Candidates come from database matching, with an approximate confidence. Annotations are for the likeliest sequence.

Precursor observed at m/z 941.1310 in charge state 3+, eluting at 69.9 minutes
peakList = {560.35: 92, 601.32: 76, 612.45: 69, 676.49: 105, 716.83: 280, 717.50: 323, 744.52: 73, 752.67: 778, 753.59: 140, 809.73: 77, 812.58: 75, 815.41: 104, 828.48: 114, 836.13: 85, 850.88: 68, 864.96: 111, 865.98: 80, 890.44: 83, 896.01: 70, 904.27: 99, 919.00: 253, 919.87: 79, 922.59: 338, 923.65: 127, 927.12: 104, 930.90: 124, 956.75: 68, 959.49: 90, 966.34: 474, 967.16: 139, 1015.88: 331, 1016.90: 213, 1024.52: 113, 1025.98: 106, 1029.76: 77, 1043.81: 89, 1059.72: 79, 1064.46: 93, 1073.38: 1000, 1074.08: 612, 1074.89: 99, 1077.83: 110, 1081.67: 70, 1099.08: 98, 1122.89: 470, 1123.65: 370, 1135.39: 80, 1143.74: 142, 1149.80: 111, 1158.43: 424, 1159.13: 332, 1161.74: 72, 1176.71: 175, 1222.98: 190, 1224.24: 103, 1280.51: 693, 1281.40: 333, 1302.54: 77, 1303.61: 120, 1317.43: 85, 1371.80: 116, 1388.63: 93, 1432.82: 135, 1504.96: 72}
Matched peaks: y5 at 601.32, y12 at 1432.82, y12²⁺ at 716.83, y13²⁺ +A at 752.67, y16²⁺ +NLI at 922.59, y17²⁺ +S at 966.34, y18²⁺ +V at 1015.88, y20²⁺ +VD at 1122.89, y21²⁺ +A at 1158.43, y22²⁺ +E at 1222.98, y23²⁺ +D at 1280.51, b8 at 890.44, b12 at 1317.43, b13 +A at 1388.63, b9-H2O at 959.49, y19²⁺ or b10-H2O at 1073.38
Top candidate: NM(+15.99)DEAVDVSNLIAPEHLEILTNNPR as its M+1 isotope
Confidence in the match: long shot
Alternatives: NM(+15.99)DEAVDVSNLIAPEHLEILTN(+0.98)NPR (long shot); NM(+15.99)DEAVDVSNLIAPEHLEILTNN(+0.98)PR (long shot)

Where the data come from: Experimental condition: run type: fraction series; organism: Methanosaeta and Candidatus Velamenicoccus archaeovorus (enrichment culture); material: cells; medium: methanogenic medium with limonene as carbon source; fraction: gel slice 01. The proteins had been digested by trypsin. Precursors were fragmented using CID; instrument: LTQ Orbitrap Velos. MS2 resolution: low (0.5 m/z tolerance).